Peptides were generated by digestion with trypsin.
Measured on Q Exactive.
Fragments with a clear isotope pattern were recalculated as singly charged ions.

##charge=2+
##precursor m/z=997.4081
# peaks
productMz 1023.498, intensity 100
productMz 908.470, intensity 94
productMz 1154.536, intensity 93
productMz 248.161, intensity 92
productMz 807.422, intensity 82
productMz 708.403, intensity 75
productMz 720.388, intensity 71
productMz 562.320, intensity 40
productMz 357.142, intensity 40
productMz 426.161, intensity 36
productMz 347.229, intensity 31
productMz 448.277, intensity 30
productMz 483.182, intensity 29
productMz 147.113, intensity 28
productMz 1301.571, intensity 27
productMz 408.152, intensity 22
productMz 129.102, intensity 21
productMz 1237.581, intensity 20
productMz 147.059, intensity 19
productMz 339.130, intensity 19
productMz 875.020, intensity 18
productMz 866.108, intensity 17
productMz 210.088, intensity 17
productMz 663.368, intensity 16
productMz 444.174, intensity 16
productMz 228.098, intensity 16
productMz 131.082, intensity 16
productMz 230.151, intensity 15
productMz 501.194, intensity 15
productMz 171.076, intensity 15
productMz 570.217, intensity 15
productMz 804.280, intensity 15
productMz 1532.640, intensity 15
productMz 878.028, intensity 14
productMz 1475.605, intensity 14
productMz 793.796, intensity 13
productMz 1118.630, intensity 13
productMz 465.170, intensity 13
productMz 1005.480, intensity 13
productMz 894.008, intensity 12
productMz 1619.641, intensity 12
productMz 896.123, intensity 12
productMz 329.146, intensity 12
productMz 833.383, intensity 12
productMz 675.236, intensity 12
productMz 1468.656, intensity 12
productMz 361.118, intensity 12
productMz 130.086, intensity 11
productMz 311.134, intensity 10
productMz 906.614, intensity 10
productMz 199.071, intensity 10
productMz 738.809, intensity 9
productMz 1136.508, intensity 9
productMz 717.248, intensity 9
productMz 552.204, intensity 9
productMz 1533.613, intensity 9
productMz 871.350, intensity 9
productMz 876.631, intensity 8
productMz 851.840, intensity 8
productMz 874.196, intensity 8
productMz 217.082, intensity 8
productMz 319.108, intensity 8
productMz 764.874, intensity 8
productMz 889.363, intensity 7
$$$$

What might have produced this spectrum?
ESGTSGC(pam)M(ox)MDTSGTNTVTK, probability 0.90

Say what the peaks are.
y(1): 147.113
y(2): 248.161
y(3): 347.229
y(4): 448.277
y(5): 562.320
y(6): 663.368
y(7): 720.388
y(8): 807.422
y(9): 908.470
y(10): 1023.498
y(11): 1154.536
y(12): 1301.571
y(13): 1475.605
y(14): 1532.640
b(2): 217.082
y(1)-H2O: 129.102
y(1)-NH3: 130.086
y(2)-H2O: 230.151
y(10)-H2O: 1005.480
y(12)-CH4SO: 1237.581
b(2)-H2O: 199.071
b(4)-H2O: 357.142
b(5)-H2O: 444.174
b(6)-H2O: 501.194
b(7)-H2O: 675.236
int(SGC(pam)): 319.108